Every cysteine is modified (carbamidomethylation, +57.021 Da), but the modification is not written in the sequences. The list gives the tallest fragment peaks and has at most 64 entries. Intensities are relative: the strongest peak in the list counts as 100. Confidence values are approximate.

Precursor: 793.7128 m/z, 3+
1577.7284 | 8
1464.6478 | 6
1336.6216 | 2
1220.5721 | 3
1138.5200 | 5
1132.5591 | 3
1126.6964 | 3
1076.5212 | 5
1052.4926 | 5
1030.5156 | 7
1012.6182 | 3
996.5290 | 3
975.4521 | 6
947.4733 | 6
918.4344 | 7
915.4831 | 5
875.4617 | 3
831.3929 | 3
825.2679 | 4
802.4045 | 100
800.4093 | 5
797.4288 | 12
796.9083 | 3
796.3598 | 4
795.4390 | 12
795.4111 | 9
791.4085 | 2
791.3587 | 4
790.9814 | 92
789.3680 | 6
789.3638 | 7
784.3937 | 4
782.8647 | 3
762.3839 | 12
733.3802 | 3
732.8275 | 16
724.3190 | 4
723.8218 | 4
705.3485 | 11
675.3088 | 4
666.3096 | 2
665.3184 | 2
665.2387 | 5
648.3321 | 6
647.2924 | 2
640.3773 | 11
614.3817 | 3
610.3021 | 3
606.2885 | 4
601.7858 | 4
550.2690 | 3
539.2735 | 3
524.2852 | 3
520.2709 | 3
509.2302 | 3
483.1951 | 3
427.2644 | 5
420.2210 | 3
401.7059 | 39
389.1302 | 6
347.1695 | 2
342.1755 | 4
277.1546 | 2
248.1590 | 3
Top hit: KGGALNVCFEGSEDLPGGAGTAGSK
Reliability: 0.99
Mods: only the fixed ones | Elemental formula: C99H159N29O37S | Residues whose order the peaks leave open: K1-L5, N6-V7, G11-S12, G18-A19, G20-K25
Fragment matches:
389.1302	internal GSED
401.7059	y10++
427.2644	b5
520.2709	y6
524.2852	b6-NH3
601.7858	b12-H2O++
640.3773	b7
648.3321	y8
666.3096	b13-H2O++
675.3088	b13++
705.3485	y9
723.8218	b14-H2O++
724.3190	b14-NH3++
732.8275	b14++
784.3937	y10-H2O
789.3680	b15++
800.4093	b8
802.4045	y10
915.4831	y11
947.4733	b9
1030.5156	y12
1076.5212	b10
1220.5721	b12
1464.6478	b14
1577.7284	b15

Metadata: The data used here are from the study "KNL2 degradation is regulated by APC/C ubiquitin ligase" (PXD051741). Sample origin: Arabidopsis thaliana. The sample: extract: IgG bead affinity purification, in-gel tryptic digest. Digest: trypsin. MS instrument: maXis.